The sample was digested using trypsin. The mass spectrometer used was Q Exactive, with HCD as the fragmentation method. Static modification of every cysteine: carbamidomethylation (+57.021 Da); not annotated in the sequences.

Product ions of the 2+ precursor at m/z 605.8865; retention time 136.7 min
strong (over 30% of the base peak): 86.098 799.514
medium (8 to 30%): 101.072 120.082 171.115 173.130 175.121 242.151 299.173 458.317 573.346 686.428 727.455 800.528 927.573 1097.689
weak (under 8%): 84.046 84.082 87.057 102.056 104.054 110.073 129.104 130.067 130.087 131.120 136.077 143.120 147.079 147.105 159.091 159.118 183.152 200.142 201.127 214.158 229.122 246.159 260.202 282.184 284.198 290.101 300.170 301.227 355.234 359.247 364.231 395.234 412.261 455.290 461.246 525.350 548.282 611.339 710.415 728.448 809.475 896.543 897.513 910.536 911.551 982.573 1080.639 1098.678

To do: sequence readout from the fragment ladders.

The neutral mass calculated from the precursor m/z 605.8865 and charge 2+ is 1209.758 Da.

y series, read from the C-terminus, starting from water plus a proton (19.018):
y1 175.121: +156.103 = R
y2 246.159: +71.038 = A
y3 359.247: +113.088 = L/I
y4 458.317: +99.070 = V
y5 573.346: +115.029 = D
y6 686.428: +113.082 = L/I
y7 799.514: +113.086 = L/I
y8 927.573: +128.059 = Q
y10 1097.689: +170.116 = a gap that may be A + V, or G + L/I (this step gives no order)
What is left from the last y ion to MH+: 113.08 = L/I

b ions read from the N-terminal end; the starting point is a proton (1.007):
b2 171.115: +170.108 = a gap that may be A + V, or G + L/I (this step gives no order)
b3 284.198: +113.083 = L/I
b4 412.261: +128.063 = Q
b5 525.350: +113.089 = L/I

The complement of y 1097.689 lies 57.03 from b 171.115: G

Match: IGLQLLDVLAR, calculated mass 1209.745 Da. The ladders do not distinguish L from I.

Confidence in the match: very strong, 99%
Peak identities: 84.05 = Imm-Q-NH3 | 86.10 = Imm-L/I | 101.07 = Imm-Q | 143.12 = a2 | 171.12 = b2 | 175.12 = y1 | 201.13 = LD-CO internal | 214.16 = LQ-CO internal | 229.12 = LD internal | 242.15 = LQ internal | 246.16 = y2 | 284.20 = b3 | 299.17 = GLQ internal | 359.25 = y3 | 395.23 = b4-NH3 | 412.26 = b4 | 455.29 = y8-H2O^2 | 458.32 = y4 | 525.35 = b5 | 573.35 = y5 | 686.43 = y6 | 799.51 = y7 | 910.54 = y8-NH3 | 927.57 = y8 | 1097.69 = y10